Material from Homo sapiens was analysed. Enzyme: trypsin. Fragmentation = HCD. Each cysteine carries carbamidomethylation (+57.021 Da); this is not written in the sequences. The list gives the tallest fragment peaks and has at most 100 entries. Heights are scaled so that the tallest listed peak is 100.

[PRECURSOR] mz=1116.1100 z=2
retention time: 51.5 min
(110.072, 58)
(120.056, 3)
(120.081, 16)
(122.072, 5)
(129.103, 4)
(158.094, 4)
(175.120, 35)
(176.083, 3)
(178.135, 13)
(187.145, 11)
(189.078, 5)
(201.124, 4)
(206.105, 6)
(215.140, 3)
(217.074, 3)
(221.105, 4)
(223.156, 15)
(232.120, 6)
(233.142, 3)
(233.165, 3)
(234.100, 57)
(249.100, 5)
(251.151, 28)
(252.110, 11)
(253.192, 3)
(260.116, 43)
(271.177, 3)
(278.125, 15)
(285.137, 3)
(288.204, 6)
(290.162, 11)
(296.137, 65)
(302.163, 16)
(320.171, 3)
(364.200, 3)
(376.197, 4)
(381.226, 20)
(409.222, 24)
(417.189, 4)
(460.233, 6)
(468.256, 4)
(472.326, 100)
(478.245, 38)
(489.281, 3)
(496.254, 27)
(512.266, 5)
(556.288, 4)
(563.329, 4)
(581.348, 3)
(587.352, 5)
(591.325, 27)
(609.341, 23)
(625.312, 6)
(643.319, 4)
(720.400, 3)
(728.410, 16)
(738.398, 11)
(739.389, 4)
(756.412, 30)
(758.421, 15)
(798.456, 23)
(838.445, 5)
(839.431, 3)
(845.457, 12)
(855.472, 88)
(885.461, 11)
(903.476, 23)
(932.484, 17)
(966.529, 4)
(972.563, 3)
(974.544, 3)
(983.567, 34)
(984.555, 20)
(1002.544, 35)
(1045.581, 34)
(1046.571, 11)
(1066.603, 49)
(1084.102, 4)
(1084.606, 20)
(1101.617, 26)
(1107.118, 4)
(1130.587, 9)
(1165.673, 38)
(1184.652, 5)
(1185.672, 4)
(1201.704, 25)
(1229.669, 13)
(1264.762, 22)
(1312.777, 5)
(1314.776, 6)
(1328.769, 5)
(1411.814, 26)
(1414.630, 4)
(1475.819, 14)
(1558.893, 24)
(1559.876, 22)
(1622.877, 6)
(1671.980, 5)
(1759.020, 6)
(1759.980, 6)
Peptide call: GTHLSLFFVVM(ox)KGPNDALLR 99%
Modifications: oxidation on M11
Molecular formula: C102H163N27O27S
Precursor mass error: +5.5 ppm
Explained intensity: 63%
From protein: TNF receptor-associated factor 2 (TRAF2, Q12933)
Taxon: Homo sapiens
Neutral mass: 2230.205 Da
Stretches of unproven order: G1-H3, P14-N15, A17-L18
Peaks accounted for: 110.072 [H immonium], 120.081 [F immonium], 158.094 [y1-NH3+], 175.120 [y1+], 201.124 [internal-LS], 223.156 [internal-HL-CO], 251.151 [internal-HL], 271.177 [y2-NH3+], 278.125 [b3-H2O+], 288.204 [y2+], 296.137 [b3+], 381.226 [a4+], 409.222 [b4+], 468.256 [a5+], 472.326 [y4+], 478.245 [b5-H2O+], 496.254 [b5+], 587.352 [y5+], 591.325 [b6-H2O+], 609.341 [b6+], 728.410 [a7+], 756.412 [b7+], 798.456 [y7+], 838.445 [y8-NH3+], 855.472 [y8+], 885.461 [b8-H2O+], 903.476 [b8+], 974.544 [a9+], 983.567 [y9+], 1002.544 [b9+], 1066.603 [y10-CH4SO+], 1084.102 [prec-CH4SO++], 1101.617 [b10+], 1165.673 [y11-CH4SO+], 1184.652 [b11-CH4SO+], 1229.669 [y11+], 1411.814 [y13-CH4SO+], 1475.819 [y13+], 1622.877 [y14+]